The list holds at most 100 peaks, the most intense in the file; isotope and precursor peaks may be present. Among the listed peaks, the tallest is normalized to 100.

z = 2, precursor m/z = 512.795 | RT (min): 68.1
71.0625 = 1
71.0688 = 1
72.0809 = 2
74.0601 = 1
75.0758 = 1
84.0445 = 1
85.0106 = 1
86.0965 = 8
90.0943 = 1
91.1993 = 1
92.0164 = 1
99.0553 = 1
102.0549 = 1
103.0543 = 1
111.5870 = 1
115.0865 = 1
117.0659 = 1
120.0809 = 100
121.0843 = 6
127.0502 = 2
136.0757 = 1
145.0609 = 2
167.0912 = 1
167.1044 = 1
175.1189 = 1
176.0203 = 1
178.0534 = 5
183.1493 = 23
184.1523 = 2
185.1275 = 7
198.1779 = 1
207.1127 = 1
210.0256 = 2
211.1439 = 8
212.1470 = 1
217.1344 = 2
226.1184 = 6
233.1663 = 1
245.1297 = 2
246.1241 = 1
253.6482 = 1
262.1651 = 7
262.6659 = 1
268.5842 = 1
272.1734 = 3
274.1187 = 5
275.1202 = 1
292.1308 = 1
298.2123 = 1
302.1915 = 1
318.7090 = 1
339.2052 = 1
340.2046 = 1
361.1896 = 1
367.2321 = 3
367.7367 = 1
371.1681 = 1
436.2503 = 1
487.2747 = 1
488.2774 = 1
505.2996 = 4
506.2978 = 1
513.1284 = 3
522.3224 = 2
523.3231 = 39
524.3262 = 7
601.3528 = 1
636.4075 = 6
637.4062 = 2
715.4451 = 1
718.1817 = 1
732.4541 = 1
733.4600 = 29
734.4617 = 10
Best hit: GSFPLPQLR(+10.01)
Confidence: near certain, 99%
Formula: C41[13C]6H75N9[15N]4O12
Bond coverage: 6 of 8
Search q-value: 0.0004
Protein: Protein PRRC2B (PRRC2B, Q5JSZ5)
Organism: Homo sapiens
Order taken from the database: G1-S2, P6-Q7
Fragment ions:
y1+ 185.13
y2+ 298.21
y4+ 523.32
y4++ 262.17
y5+ 636.41
y5++ 318.71
y6+ 733.46
y6++ 367.23
b2+ 145.06
b3+ 292.13
b2-H2O+ 127.05
b3-H2O+ 274.12
b4-H2O+ 371.17
a2+ 117.07
PL-CO internal 183.15
PL internal 211.14
FP-CO internal 217.13
PQ internal 226.12
FP internal 245.13
LPQ internal 339.21
imm Q-NH3 84.04
imm L/I 86.10
imm F 120.08
imm F iso1 121.08
PL-CO internal iso1 184.15
PL internal iso1 212.15
y4++ iso1 262.67
b3-H2O+ iso1 275.12
y6++ iso1 367.74
y4+ iso1 524.33
y5+ iso1 637.41
y6+ iso1 734.46

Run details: organism=Homo sapiens. Recorded for this sample: strain: HEK293; material: cells; extract: streptavidin pulldown; silac mix: light naive cells vs heavy SBP-tagged eIF4A1-expressing cells. The digest was prepared with trypsin. Run on Q Exactive.